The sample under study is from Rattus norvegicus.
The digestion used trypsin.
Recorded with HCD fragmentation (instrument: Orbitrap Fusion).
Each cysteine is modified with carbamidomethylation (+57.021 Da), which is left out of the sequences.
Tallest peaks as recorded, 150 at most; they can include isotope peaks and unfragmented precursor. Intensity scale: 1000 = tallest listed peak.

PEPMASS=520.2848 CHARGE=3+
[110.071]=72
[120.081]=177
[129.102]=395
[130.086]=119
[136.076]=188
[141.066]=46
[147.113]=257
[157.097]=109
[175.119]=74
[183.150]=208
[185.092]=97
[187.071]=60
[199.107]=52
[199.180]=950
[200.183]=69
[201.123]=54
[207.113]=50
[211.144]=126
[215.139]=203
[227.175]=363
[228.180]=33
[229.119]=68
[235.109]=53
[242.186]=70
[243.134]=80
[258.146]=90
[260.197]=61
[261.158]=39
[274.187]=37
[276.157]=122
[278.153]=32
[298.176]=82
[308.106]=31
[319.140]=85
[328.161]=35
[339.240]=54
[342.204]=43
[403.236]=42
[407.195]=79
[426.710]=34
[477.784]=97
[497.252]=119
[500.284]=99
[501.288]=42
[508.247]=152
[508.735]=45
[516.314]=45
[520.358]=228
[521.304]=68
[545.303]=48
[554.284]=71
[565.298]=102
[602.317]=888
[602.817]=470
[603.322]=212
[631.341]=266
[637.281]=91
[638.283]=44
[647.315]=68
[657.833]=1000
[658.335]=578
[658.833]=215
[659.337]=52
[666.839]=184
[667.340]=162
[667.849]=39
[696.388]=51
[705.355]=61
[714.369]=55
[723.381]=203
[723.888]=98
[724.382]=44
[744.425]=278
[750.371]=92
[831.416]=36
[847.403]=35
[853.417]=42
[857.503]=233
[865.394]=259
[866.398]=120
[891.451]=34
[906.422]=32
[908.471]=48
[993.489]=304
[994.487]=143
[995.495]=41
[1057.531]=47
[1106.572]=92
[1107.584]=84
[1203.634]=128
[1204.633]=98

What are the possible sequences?
IIEPLKDIETMEK
Conf.: confident, 99%
Alternative assignments: none in contention

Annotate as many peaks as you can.
147.113 = y1 | 276.157 = y2 | 407.195 = y3 | 508.247 = y4 | 637.281 = y5 | 750.371 = y6 | 865.394 = y7 | 993.489 = y8 | 497.252 = y8(2+) | 1106.572 = y9 | 1203.634 = y10 | 602.317 = y10(2+) | 666.839 = y11(2+) | 723.381 = y12(2+) | 227.175 = b2 | 129.102 = y1-18 | 130.086 = y1-17 | 258.146 = y2-18 | 847.403 = y7-18 | 657.833 = y11-18(2+) | 714.369 = y12-18(2+) | 199.180 = a2 | 183.150 = internal PL-28 | 201.123 = internal DI-28 | 211.144 = internal PL | 215.139 = internal IE-28 | 229.119 = internal DI | 242.186 = internal LK | 243.134 = internal IE | 339.240 = internal PLK | 696.388 = internal PLKDIE | 200.183 = a2+i | 228.180 = b2+i | 602.817 = y10(2+)+i | 603.322 = y10(2+)+2i | 638.283 = y5+i | 658.335 = y11-18(2+)+i | 658.833 = y11-18(2+)+2i | 659.337 = y11-18(2+)+3i | 667.340 = y11(2+)+i | 723.888 = y12(2+)+i | 866.398 = y7+i | 994.487 = y8+i | 995.495 = y8+2i | 1107.584 = y9+i | 1204.633 = y10+i

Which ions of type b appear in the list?
b2.

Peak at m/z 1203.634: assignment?
The ion y10 gives the peak at m/z 1203.634; it corresponds to the last 10 residues (PLKDIETMEK), charge 1+.

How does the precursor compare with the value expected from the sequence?
The mass error is +0.1 ppm, as the calculated m/z is 520.2847.